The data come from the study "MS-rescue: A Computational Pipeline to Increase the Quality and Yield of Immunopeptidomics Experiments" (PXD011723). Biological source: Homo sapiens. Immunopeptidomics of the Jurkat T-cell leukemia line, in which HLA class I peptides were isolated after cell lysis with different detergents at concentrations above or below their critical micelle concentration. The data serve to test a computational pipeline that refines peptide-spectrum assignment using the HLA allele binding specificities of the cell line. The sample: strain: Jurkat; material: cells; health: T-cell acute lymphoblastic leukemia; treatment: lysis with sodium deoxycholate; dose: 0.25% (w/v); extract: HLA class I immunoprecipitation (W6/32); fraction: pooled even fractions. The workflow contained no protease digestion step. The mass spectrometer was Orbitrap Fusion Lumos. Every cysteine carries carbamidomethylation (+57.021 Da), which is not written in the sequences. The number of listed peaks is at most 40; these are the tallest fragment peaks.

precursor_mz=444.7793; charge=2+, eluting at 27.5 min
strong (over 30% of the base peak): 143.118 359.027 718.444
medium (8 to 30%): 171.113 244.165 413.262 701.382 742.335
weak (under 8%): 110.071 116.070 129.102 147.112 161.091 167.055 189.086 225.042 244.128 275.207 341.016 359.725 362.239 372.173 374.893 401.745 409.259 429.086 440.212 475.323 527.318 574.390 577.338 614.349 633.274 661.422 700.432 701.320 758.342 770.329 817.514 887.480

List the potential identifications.
AVGSVLSKK, 0.99

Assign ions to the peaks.
y1 = 147.11, y2 = 275.21, y3 = 362.24, y4 = 475.32, y5 = 574.39, y6 = 661.42, y7 = 718.44, y7++ = 359.73, y8 = 817.51, y8++ = 409.26, b2 = 171.11, b6 = 527.32, b7 = 614.35, y1-H2O = 129.10, y7-H2O = 700.43, a2 = 143.12, internal VGS = 244.13